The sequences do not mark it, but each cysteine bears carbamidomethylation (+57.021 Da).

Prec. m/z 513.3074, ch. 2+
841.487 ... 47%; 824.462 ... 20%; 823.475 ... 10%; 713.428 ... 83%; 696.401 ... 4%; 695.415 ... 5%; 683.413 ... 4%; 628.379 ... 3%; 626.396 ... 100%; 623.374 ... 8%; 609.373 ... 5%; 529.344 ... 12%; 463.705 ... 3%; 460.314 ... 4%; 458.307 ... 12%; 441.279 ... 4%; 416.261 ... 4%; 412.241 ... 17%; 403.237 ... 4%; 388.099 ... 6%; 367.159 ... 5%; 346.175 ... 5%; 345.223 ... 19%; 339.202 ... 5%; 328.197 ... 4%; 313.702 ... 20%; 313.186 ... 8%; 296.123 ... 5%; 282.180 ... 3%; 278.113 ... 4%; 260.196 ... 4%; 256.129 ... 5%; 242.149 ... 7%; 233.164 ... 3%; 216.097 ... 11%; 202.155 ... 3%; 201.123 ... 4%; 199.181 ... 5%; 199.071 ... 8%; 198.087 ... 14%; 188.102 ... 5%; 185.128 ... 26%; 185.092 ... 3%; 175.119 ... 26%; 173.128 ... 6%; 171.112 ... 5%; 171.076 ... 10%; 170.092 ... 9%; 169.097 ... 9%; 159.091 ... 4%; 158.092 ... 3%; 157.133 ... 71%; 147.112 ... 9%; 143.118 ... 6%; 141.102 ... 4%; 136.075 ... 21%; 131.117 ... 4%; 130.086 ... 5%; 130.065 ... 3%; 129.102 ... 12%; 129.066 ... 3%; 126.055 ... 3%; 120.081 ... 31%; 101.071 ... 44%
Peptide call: ALQSPALGLR [almost certain, 99%]
Modified residues: none
Formula: C45H80N14O13
Theoretical neutral mass: 1024.6029 Da
Precursor error: -2.6 ppm
Intensity explained: 75%
Bonds covered: 7 of 9
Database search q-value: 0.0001
Source protein: Ras GTPase-activating-like protein IQGAP1 (IQGAP1, P46940)
Organism: Homo sapiens
Neutral mass: 1024.600 Da
Order taken from the database: A1-L2, G8-L9
Identified fragments:
immonium Q	101.071
int PA-CO	141.102
int LG-CO	143.118
a2	157.133
y1-NH3	158.092
int PA	169.097
int LG	171.112
y1	175.119
int SP	185.092
b2	185.128
int QS-CO	188.102
int QS-H2O	198.087
int QS	216.097
int LQ	242.149
int SPA	256.129
int PAL	282.180
b3	313.186
y6++	313.702
y3-NH3	328.197
int PALG	339.202
y3	345.223
y8-H2O++	412.241
y4-NH3	441.279
y4	458.307
y5	529.344
y6-NH3	609.373
y6	626.396
y7-H2O	695.415
y7-NH3	696.401
y7	713.428
y8-H2O	823.475
y8-NH3	824.462
y8	841.487

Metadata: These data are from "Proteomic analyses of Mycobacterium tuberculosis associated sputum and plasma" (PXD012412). The study's record names Mycobacterium tuberculosis and Homo sapiens. Sample conditions: extract: FASP tryptic digest. For digestion, trypsin was used. MS2 spectra: HCD, acquired on Q Exactive.